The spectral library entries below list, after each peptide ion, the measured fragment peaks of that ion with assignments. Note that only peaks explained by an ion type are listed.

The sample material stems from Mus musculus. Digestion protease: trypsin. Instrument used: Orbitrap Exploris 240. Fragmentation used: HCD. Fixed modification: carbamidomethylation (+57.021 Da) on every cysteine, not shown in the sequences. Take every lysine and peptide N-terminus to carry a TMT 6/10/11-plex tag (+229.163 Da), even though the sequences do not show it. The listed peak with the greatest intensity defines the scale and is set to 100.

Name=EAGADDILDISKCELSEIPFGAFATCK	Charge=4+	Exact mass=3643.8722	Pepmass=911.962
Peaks
120.079 <26> (F immonium)
191.114 <6> (internal AF-CO)
217.079 <6> (internal SE)
217.130 <28> (internal PF-CO)
219.109 <6> (internal AF)
230.166 <36> (cleaved tag)
245.125 <14> (internal PF)
276.129 <7> (internal FGA)
290.076 <5> (internal CE)
302.145 <35> (internal PFG)
345.688 <7> (y4-H2O++)
359.207 <13> (b1)
373.181 <20> (internal PFGA)
376.270 <34> (y1)
419.221 <7> (y5-H2O++)
430.242 <6> (b2)
487.261 <6> (b3)
492.251 <8> (y7++)
520.247 <7> (internal PFGAF)
536.298 <40> (y2)
558.299 <10> (b4)
614.314 <15> (y9++)
637.344 <81> (y3)
673.323 <25> (b5)
708.378 <49> (y4)
734.358 <14> (internal SKCE)
788.348 <100> (b6)
843.954 <25> (b12++)
855.444 <36> (y5)
901.431 <44> (b7)
923.971 <8> (b13++)
926.480 <13> (y6)
983.500 <33> (y7)
988.489 <38> (b14++)
1014.513 <11> (b8)
1045.028 <20> (b15++)
1079.539 <13> (b16-H2O++)
1088.543 <26> (b16++)
1129.536 <49> (b9)
1144.061 <17> (b17-H2O++)
1153.065 <83> (b17++)
1209.606 <25> (b18++)
1227.618 <50> (y9)
Reliability: 99%